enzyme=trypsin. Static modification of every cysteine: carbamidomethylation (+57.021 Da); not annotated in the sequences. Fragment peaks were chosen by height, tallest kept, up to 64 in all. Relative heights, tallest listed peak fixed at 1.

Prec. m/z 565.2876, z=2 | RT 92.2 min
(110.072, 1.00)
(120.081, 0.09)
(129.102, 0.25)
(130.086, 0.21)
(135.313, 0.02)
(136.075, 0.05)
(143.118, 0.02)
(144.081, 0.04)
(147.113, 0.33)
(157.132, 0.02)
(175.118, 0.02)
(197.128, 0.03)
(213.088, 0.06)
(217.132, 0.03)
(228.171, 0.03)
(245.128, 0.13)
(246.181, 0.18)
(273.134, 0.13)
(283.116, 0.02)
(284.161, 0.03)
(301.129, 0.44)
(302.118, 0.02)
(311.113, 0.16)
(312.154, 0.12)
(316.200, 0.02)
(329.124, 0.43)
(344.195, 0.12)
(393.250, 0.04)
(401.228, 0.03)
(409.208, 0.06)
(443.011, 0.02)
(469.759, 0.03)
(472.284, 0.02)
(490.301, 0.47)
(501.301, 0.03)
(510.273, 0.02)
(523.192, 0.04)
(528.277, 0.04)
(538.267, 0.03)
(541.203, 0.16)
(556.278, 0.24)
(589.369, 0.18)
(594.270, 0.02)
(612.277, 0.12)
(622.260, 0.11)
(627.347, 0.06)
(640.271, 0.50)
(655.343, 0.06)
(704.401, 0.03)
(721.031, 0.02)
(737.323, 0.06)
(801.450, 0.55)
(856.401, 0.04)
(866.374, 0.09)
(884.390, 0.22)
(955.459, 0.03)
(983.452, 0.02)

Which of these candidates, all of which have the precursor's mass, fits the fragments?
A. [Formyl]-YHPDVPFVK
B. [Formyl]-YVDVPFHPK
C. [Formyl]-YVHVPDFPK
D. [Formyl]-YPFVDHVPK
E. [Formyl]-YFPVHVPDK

A, sequence [Formyl]-YHPDVPFVK. Matching b and y ions: 15 for A, 3 for B, 3 for C, 3 for D and 3 for E.

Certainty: 0.90
Annotated peaks:
110.072	immonium H
120.081	immonium F
129.102	y(1)-H2O
130.086	y(1)-NH3
136.075	immonium Y
147.113	y(1)
197.128	int(VP)
213.088	int(PD)
217.132	int(PF-CO)
228.171	y(2)-H2O
245.128	int(PF)
246.181	y(2)
301.129	a(2)
311.113	b(2)-H2O
312.154	int(PDV)
329.124	b(2)
344.195	int(VPF)
393.250	y(3)
401.228	y(7)++
409.208	int(PDVP)
469.759	y(8)++
490.301	y(4)
523.192	b(4)-H2O
541.203	b(4)
556.278	parent-H2O++
589.369	y(5)
612.277	a(5)
622.260	b(5)-H2O
640.271	b(5)
655.343	int(PDVPFV)
704.401	y(6)
737.323	b(6)
801.450	y(7)
856.401	a(7)
866.374	b(7)-H2O
884.390	b(7)
955.459	a(8)
983.452	b(8)